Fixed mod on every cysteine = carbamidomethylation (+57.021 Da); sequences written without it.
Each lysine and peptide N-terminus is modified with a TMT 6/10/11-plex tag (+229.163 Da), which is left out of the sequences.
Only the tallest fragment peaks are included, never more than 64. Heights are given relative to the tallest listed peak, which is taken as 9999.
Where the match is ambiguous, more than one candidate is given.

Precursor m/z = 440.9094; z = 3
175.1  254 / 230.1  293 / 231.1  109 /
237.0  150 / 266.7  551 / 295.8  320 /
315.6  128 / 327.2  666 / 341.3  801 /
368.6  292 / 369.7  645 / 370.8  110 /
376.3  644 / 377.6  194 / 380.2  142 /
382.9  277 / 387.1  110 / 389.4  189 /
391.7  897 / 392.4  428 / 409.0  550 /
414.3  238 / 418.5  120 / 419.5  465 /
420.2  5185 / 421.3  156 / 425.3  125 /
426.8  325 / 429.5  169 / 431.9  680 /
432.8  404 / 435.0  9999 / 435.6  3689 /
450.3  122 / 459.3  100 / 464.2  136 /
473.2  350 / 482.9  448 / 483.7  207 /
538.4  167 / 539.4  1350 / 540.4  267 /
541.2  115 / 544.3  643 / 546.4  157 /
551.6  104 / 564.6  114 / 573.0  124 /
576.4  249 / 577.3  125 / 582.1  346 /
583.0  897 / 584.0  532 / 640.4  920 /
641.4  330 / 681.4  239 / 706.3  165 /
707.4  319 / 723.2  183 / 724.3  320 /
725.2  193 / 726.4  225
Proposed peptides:
#1 GPCHTYK, 85%
Chemical formula: C53[13C]8H95N13[15N]2O15S; Calculated monoisotopic mass: 1319.7062 Da; Mass error: +0.1 ppm; Backbone bonds with an ion: 4 of 6; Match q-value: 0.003; Protein match: Fibronectin type-III domain-containing protein 3A (FNDC3A, Q9Y2H6); Location: 1003-1009; Observed mass: 1319.706 Da; Order not shown by the fragments: G1-C3
Marked peaks:
175.1  254 "?" / 230.1  293 "?" / 231.1  109 "?" /
237.0  150 "?" / 266.7  551 "?" / 295.8  320 "?" /
315.6  128 "?" / 327.2  666 "?" / 341.3  801 "b4^2" /
368.6  292 "?" / 369.7  645 "?" / 370.8  110 "?" /
376.3  644 "y1" / 377.6  194 "?" / 380.2  142 "?" /
382.9  277 "?" / 387.1  110 "?" / 389.4  189 "?" /
391.7  897 "b5^2" / 392.4  428 "?" / 409.0  550 "?" /
414.3  238 "?" / 418.5  120 "?" / 419.5  465 "?" /
420.2  5185 "?" / 421.3  156 "?" / 425.3  125 "?" /
426.8  325 "?" / 429.5  169 "?" / 431.9  680 "?" /
432.8  404 "?" / 435.0  9999 "prec-18^3" / 435.6  3689 "?" /
450.3  122 "?" / 459.3  100 "?" / 464.2  136 "?" /
473.2  350 "b6^2" / 482.9  448 "?" / 483.7  207 "?" /
538.4  167 "?" / 539.4  1350 "y2" / 540.4  267 "y2 iso1" /
541.2  115 "?" / 544.3  643 "b3" / 546.4  157 "?" /
551.6  104 "?" / 564.6  114 "?" / 573.0  124 "?" /
576.4  249 "?" / 577.3  125 "?" / 582.1  346 "?" /
583.0  897 "?" / 584.0  532 "?" / 640.4  920 "y3" /
641.4  330 "y3 iso1" / 681.4  239 "b4" / 706.3  165 "?" /
707.4  319 "?" / 723.2  183 "?" / 724.3  320 "?" /
725.2  193 "?" / 726.4  225 "?"

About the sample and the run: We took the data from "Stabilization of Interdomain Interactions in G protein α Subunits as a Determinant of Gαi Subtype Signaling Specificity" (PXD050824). Source organism: Homo sapiens. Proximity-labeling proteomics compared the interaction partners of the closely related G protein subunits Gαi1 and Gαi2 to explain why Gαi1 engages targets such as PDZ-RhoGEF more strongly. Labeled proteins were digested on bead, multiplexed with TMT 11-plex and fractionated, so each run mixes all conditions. Digestion protease: trypsin. Tandem mass spectra were obtained on Orbitrap Fusion by means of CID fragmentation. The fragment scans are low resolution (about ±0.5 m/z).